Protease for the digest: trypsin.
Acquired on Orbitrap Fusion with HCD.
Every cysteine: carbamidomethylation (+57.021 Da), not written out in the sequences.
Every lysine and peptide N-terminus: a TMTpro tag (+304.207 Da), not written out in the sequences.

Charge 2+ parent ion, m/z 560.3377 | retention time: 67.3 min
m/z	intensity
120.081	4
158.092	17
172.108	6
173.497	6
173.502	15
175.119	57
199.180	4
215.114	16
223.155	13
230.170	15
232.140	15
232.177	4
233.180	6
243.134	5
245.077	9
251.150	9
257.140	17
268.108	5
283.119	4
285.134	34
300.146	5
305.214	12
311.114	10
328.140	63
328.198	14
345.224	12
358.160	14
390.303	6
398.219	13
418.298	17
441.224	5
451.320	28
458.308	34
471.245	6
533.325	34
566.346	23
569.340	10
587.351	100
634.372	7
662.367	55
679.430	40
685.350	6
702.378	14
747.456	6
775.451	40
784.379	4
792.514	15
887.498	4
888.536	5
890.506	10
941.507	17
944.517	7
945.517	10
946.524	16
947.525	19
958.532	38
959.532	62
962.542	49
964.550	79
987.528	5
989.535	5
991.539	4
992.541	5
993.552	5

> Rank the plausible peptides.
LDELIGR 90%; LDELLGR 10%
Leucine and isoleucine cannot be told apart here.

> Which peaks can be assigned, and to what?
* 158.092 = y1-NH3
* 175.119 = y1
* 215.114 = y2-NH3
* 232.140 = y2
* 305.214 = tag ion
* 328.198 = y3-NH3
* 345.224 = y3
* 358.160 = internal DEL
* 390.303 = a1
* 418.298 = b1
* 458.308 = y4
* 471.245 = internal DELI
* 533.325 = b2
* 569.340 = y5-H2O
* 587.351 = y5
* 634.372 = a3
* 662.367 = b3
* 685.350 = y6-NH3
* 702.378 = y6
* 747.456 = a4
* 775.451 = b4
* 888.536 = b5

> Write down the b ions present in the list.
b1, b2, b3, b4 and b5.